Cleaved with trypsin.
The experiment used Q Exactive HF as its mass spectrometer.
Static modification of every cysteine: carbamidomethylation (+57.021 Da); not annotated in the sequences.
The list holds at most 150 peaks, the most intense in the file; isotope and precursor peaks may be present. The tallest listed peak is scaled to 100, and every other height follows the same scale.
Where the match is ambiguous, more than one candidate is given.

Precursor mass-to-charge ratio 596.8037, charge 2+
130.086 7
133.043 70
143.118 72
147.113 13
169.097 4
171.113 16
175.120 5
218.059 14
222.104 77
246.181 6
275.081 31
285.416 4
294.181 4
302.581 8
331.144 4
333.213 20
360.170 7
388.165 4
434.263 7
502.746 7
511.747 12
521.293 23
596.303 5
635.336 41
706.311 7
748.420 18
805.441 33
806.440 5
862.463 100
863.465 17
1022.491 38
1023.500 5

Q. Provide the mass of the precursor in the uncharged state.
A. Result 1191.593 Da; calc: (m/z − 1.00728) × 2.

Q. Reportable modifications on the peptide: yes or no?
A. No.

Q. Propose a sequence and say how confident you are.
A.
1. GLCGGINSTSVK (secure)

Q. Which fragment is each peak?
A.
y1-NH3: 130.086
immonium C(cam): 133.043
a2: 143.118
y1: 147.113
b2: 171.113
int CG: 218.059
y2: 246.181
int CGG: 275.081
b3: 331.144
y3: 333.213
a4: 360.170
b4: 388.165
y4: 434.263
y10-H2O^2+: 502.746
y10^2+: 511.747
y5: 521.293
y6: 635.336
y7: 748.420
y8: 805.441
y8 isotope: 806.440
y9: 862.463
y9 isotope: 863.465
y10: 1022.491
y10 isotope: 1023.500

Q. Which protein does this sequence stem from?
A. ATP synthase subunit gamma (KK1_032639, A0A151RTF5), residues 71 to 82.

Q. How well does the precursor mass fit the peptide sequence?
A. Theoretical m/z 596.8032; mass error +0.9 ppm.

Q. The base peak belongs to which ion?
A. m/z: 862.463 | Ion: y9 | Description: the last 9 residues (GGINSTSVK), charge 1+